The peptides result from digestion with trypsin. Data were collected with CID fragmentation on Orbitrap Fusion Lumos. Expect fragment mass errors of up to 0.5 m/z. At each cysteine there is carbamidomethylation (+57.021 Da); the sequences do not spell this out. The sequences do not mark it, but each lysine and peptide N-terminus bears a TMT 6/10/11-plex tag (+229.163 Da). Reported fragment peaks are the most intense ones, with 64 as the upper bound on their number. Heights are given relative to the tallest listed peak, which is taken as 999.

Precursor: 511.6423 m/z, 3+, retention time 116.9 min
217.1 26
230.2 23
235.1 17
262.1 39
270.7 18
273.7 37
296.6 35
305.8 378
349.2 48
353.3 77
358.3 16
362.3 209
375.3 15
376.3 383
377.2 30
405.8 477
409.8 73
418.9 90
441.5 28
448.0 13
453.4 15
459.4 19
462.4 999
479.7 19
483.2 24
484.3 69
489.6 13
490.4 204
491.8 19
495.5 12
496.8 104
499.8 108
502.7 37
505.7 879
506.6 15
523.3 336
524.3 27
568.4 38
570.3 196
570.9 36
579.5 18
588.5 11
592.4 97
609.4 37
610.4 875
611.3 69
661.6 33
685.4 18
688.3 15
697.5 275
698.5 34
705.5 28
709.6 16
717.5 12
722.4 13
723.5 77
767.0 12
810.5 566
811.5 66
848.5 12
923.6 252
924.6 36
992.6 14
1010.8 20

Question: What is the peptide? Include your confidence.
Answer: QPIELLSM[Oxidation]K
Match confidence: 0.99

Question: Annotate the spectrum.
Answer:
y2^2+ 262.1
y3^2+ 305.8
b4^2+ 349.2
y4-18^2+ 353.3
y4^2+ 362.3
y1 376.3
y1 iso1 377.2
b5^2+ 405.8
y5-18^2+ 409.8
y5^2+ 418.9
b6^2+ 462.4
y6^2+ 483.2
b7-18^2+ 496.8
y2 523.3
y2 iso1 524.3
b3 568.4
b8-18^2+ 570.3
y3-18 592.4
y3 610.4
y3 iso1 611.3
b4 697.5
b4 iso1 698.5
y4-18 705.5
y4 723.5
b5 810.5
b5 iso1 811.5
b6 923.6
b6 iso1 924.6

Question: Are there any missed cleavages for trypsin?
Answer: Missed cleavages: none.

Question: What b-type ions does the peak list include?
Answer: b3, b4, b5 and b6.

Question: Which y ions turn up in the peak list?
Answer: y1, y2, y3, y4, y5 and y6.

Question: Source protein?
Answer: Pre-mRNA-splicing factor SPF27 (BCAS2, O75934), residues 77 to 85.